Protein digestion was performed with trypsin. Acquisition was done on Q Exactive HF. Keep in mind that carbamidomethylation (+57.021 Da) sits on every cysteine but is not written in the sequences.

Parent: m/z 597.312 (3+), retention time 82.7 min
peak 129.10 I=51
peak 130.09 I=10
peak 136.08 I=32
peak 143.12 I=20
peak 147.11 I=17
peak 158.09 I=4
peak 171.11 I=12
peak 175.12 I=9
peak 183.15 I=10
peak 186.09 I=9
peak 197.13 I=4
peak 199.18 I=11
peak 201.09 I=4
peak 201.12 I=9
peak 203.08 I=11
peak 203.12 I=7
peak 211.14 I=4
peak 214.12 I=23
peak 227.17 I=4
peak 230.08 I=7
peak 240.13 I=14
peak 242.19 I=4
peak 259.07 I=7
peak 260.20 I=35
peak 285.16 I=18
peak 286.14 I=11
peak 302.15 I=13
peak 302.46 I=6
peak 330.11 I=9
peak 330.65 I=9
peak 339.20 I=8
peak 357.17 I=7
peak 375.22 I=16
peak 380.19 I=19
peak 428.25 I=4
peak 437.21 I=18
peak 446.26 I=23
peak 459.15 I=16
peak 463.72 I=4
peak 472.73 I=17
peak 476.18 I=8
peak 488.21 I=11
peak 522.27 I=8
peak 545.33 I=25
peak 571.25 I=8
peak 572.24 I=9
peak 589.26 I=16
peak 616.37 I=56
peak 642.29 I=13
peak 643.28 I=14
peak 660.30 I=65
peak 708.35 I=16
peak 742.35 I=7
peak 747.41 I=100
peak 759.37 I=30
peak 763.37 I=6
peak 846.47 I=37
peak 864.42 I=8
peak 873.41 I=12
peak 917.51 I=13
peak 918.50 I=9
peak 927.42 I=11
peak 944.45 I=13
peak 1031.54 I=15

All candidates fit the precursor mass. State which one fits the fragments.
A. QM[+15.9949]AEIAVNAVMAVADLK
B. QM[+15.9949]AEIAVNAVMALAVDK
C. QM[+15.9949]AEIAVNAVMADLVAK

A

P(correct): 0.99
Peak annotations: y1-H2O+ (129.10), y1-NH3+ (130.09), internal AV-CO (143.12), y1+ (147.11), internal NA-CO (158.09), internal AV (171.11), internal NA (186.09), internal AE (201.09), internal MA (203.08), internal VN (214.12), y2-H2O+ (242.19), b2-NH3+ (259.07), y2+ (260.20), internal AVN (285.16), internal VAD (286.14), internal AVM (302.15), b3-NH3+ (330.11), internal AVAD (357.17), y3+ (375.22), y4-H2O+ (428.25), y4+ (446.26), b4-NH3+ (459.15), b4+ (476.18), y5+ (545.33), b5-H2O+ (571.25), b5-NH3+ (572.24), b5+ (589.26), y6+ (616.37), b6-H2O+ (642.29), b6-NH3+ (643.28), b6+ (660.30), b7-NH3+ (742.35), y7+ (747.41), b7+ (759.37), y8+ (846.47), b8+ (873.41), y9+ (917.51), b9-NH3+ (927.42), b9+ (944.45), y10+ (1031.54)